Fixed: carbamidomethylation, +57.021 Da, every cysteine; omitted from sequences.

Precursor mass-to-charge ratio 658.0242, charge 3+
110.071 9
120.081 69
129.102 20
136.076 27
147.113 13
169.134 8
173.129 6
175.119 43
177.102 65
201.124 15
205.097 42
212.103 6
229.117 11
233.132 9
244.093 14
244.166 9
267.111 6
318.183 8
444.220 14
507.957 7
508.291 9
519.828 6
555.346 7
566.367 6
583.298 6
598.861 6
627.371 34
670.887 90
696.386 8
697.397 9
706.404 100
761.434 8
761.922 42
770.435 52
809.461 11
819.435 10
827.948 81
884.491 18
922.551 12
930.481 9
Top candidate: GFLDQASGSAVLLLRPGDR
Confidence in the match: almost certain, 99%
Other contenders: none
Molecular formula: C86H142N26O27
Calculated monoisotopic mass: 1971.0538 Da
Bond coverage: 11 of 18
Protein's organism: Homo sapiens
Residues the ladder does not order: G1-F2, V11-R15, P16-D18
Fragment annotation:
175.119 y(1)
444.220 y(4)
519.828 y(9)²⁺
555.346 y(10)²⁺
598.861 y(11)²⁺
627.371 y(12)²⁺
670.887 y(13)²⁺
706.404 y(14)²⁺
770.435 y(15)²⁺
827.948 y(16)²⁺
884.491 y(17)²⁺
205.097 b(2)
318.183 b(3)
583.298 y(5)-NH3
696.386 y(6)-NH3
809.461 y(7)-NH3
922.551 y(8)-NH3
697.397 y(14)-H2O²⁺
761.434 y(15)-H2O²⁺
761.922 y(15)-NH3²⁺
819.435 y(16)-NH3²⁺
177.102 a(2)
201.124 int LD-CO
229.117 int LD
244.093 int DQ
120.081 F immonium

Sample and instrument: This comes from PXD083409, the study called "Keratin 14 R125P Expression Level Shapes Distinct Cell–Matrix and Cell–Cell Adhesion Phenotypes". The sample material stems from Homo sapiens. Sample details: material: integrin adhesion complexes from keratinocytes; time: 72 h culture; extract: DTBP-crosslinked integrin adhesion complex isolation, in-gel trypsin digestion. The peptides result from digestion with trypsin. Acquisition instrument: Q Exactive HF.